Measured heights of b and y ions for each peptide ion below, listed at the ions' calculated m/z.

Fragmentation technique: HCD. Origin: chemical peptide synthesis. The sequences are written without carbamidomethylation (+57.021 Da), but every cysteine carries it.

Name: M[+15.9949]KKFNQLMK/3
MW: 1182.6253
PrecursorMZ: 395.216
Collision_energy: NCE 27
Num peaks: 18
147.113 100 y1
276.138 8 b2
278.153 65 y2
333.176 8 b5^2
391.237 49 y3
397.205 14 b6^2
404.233 8 b3
453.747 35 b7^2
454.755 38 y7^2
518.802 24 y8^2
519.296 32 y4
551.301 11 b4
633.339 16 y5
665.344 3 b5
780.407 22 y6
793.403 5 b6
906.487 5 b7
908.502 5 y7

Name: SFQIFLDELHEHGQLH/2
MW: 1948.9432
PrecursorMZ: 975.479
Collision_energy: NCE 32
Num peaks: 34
156.077 62 y1
235.108 35 b2
269.161 16 y2
363.166 100 b3
397.219 3 y3
454.241 20 y4
476.250 32 b4
550.268 1 y9^2
591.300 33 y5
607.781 2 y10^2
623.319 9 b5
664.323 3 y11^2
720.342 17 y6
736.403 3 b6
737.857 9 y12^2
794.399 6 y13^2
841.402 6 b14^2
851.430 2 b7
857.401 27 y7
897.944 2 b15^2
931.963 1 y15^2
970.485 11 y8
980.472 5 b8
1099.528 12 y9
1214.555 25 y10
1230.615 2 b10
1327.639 22 y11
1359.658 5 b11
1474.707 30 y12
1496.717 2 b12
1553.738 2 b13
1587.791 10 y13
1681.797 4 b14
1794.881 3 b15

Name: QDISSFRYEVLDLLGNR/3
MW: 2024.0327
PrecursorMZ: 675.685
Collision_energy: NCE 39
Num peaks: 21
175.119 41 y1
244.093 36 b2
289.162 4 y2
346.183 52 y3
357.177 8 b3
459.267 51 y4
572.352 100 y5
674.373 5 y11^2
687.378 69 y6
747.907 12 y12^2
791.423 30 y13^2
800.462 39 y7
834.939 79 y14^2
840.436 6 b14^2
891.481 53 y15^2
899.531 22 y8
948.994 22 y16^2
1028.573 11 y9
1126.516 5 b9
1191.637 16 y10
1453.696 2 b12

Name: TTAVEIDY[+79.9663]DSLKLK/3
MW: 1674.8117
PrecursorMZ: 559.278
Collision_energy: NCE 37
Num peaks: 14
147.113 82 y1
203.103 52 b2
260.197 59 y2
274.140 11 b3
388.292 42 y3
501.376 21 y4
531.249 51 y8^2
587.791 23 y9^2
588.408 49 y5
703.435 29 y6
946.465 42 y7
1061.491 100 y8
1174.576 33 y9
1303.618 18 y10

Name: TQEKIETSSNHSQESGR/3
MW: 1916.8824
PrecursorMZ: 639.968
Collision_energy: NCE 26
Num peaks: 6
230.114 33 b2
628.299 67 b11^2
659.785 33 y12^2
663.306 33 y6
716.327 67 y13^2
844.895 100 y15^2

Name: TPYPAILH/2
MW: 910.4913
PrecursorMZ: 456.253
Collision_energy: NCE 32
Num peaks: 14
156.077 73 y1
199.108 27 b2
269.161 42 y2
275.671 34 y5^2
357.203 5 y6^2
362.171 10 b3
382.245 9 y3
405.729 10 y7^2
453.282 15 y4
530.261 3 b5
550.335 100 y5
643.345 3 b6
713.398 22 y6
810.451 4 y7

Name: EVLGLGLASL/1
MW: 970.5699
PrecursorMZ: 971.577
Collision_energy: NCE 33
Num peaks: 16
132.102 5 y1
219.134 32 y2
229.118 63 b2
290.171 17 y3
342.202 25 b3
399.224 100 b4
403.255 4 y4
460.277 8 y5
512.308 25 b5
569.329 89 b6
573.361 8 y6
630.382 7 y7
682.413 24 b7
743.466 7 y8
753.451 11 b8
840.483 2 b9

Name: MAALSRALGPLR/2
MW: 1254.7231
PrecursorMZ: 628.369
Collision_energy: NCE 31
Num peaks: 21
175.119 100 y1
203.085 44 b2
274.122 65 b3
288.203 3 y2
385.256 9 y3
387.206 7 b4
391.753 3 y7^2
435.269 5 y8^2
436.245 3 b9^2
442.277 33 y4
484.771 3 b10^2
491.811 4 y9^2
527.330 9 y10^2
555.361 17 y5
562.849 6 y11^2
626.398 44 y6
630.339 17 b6
701.376 11 b7
814.460 29 b8
871.482 27 b9
1081.619 48 b11

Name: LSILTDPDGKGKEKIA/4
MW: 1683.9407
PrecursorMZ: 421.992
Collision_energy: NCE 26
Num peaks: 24
201.123 18 b2
203.139 3 y2
314.207 13 b3
331.234 2 y3
348.201 97 y10^3
386.544 5 y11^3
415.758 14 y8^2
420.226 1 y12^3
427.292 8 b4
452.245 1 b13^3
457.921 5 y13^3
460.277 1 y4
473.272 18 y9^2
495.615 3 y14^3
521.798 100 y10^2
524.626 2 y15^3
528.339 2 b5
579.312 13 y11^2
629.836 25 y12^2
643.366 2 b6
645.393 3 y6
677.864 3 b13^2
686.378 25 y13^2
830.509 2 y8

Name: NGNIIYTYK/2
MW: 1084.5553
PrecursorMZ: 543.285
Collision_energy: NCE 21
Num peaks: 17
147.113 8 y1
172.072 31 b2
286.115 40 b3
310.176 10 y2
399.199 37 b4
400.731 1 y6^2
411.224 22 y3
457.753 5 y7^2
486.263 5 y8^2
512.283 11 b5
574.287 68 y4
675.346 4 b6
687.371 100 y5
776.394 2 b7
800.455 50 y6
914.498 24 y7
971.520 12 y8

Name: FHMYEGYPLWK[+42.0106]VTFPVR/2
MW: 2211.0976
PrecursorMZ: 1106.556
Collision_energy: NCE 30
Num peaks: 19
175.119 4 y1
285.135 89 b2
371.240 7 y3
416.175 58 b3
579.238 8 b4
619.356 5 y5
708.281 8 b5
718.425 7 y6
765.302 15 b6
888.530 5 y7
928.366 34 b7
1033.022 8 y16^2
1074.609 14 y8
1284.746 100 y10
1447.810 7 y11
1504.831 39 y12
1633.874 20 y13
1796.937 23 y14
1927.978 22 y15

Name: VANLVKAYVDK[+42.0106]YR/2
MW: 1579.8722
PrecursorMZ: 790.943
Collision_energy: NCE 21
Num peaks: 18
175.119 8 y1
285.156 11 b3
398.240 42 b4
497.308 61 b5
508.288 52 y3
623.315 10 y4
625.403 6 b6
648.869 9 y10^2
696.440 20 b7
705.891 33 y11^2
722.383 6 y5
741.409 10 y12^2
885.446 46 y6
956.484 82 y7
958.572 11 b9
1073.599 45 b10
1084.579 100 y8
1183.647 37 y9